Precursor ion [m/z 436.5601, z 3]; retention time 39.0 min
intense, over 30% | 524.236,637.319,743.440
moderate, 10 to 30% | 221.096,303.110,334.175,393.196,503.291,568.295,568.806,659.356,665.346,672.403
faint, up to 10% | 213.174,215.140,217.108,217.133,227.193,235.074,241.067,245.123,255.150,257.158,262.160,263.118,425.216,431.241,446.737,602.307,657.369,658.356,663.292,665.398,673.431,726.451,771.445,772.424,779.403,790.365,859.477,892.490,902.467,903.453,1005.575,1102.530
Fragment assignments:
| m/z | ion |
|---|---|
| 431.24 | y(3) +FHK |
| 568.30 | y(4) +H |
| 665.35 | y(5) +P |
| 779.40 | y(6) +N |
| 892.49 | y(7) +L |
| 446.74 | y(7)(2+) |
| 1005.58 | y(8) +L |
| 503.29 | y(8)(2+) |
| 568.81 | y(9)(2+) +M |
| 303.11 | b(3) +NGM |
Proposed peptide: NGMLLNPHFHK
Estimated confidence: high, 99%
Precursor mass error: -1.5 ppm
Intensity explained: 17%
Bonds covered: 7 of 10
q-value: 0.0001
Observed mass: 1306.658 Da
Stretches of unproven order: N1-G2, F9-K11

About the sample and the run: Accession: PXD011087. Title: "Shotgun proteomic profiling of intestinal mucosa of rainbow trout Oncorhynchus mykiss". The biological material was derived from Oncorhynchus mykiss. Sample conditions: material: posterior intestinal mucosa; treatment: Yersinia ruckeri biotype 1 (CSF007-82) bath exposure; time: 3 days post exposure; extract: FASP tryptic digest. The digest was prepared with trypsin. The data come from TripleTOF 5600.